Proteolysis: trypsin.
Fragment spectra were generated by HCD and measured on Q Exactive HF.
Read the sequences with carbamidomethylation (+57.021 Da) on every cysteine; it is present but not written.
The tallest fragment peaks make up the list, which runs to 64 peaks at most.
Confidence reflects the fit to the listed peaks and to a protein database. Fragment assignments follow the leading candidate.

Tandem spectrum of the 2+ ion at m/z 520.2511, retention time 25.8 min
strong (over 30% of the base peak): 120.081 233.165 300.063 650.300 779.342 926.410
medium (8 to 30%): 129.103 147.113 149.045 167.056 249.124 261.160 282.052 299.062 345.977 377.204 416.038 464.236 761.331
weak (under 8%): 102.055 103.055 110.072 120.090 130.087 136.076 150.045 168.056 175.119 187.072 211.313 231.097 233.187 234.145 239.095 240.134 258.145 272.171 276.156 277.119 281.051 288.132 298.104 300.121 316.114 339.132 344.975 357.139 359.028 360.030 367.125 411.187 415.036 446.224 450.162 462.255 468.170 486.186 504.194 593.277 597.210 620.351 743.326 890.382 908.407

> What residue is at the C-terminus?
Lysine [K].

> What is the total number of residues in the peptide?
The peptide is 9 residues long.

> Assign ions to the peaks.
147.11 is y1 +K, 276.16 is y2 +E, 377.20 is y3 +T, 464.24 is y4 +S, 593.28 is y5 +E, 650.30 is y6 +G, 779.34 is y7 +E, 926.41 is y8 +F, 261.16 is b2 +LF, 129.10 is y1-H2O, 130.09 is y1-NH3, 258.15 is y2-H2O, 446.22 is y4-H2O, 761.33 is y7-H2O, 908.41 is y8-H2O, 233.17 is a2, 187.07 is int EG, 231.10 is int TE, 249.12 is int FE-CO, 277.12 is int FE, 298.10 is int EGE-H2O, 316.11 is int EGE, 102.06 is imm. E, 120.08 is imm. F

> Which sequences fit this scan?
1. LFEGESTEK - confident

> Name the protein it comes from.
Iron-sulfur cluster carrier protein (CD630_17300, Q186T9), residues 216 to 224.

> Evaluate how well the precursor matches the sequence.
Theoretical m/z = 520.2508, thus error = +0.7 ppm.

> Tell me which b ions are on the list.
b2.

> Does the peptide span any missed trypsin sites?
No site was missed.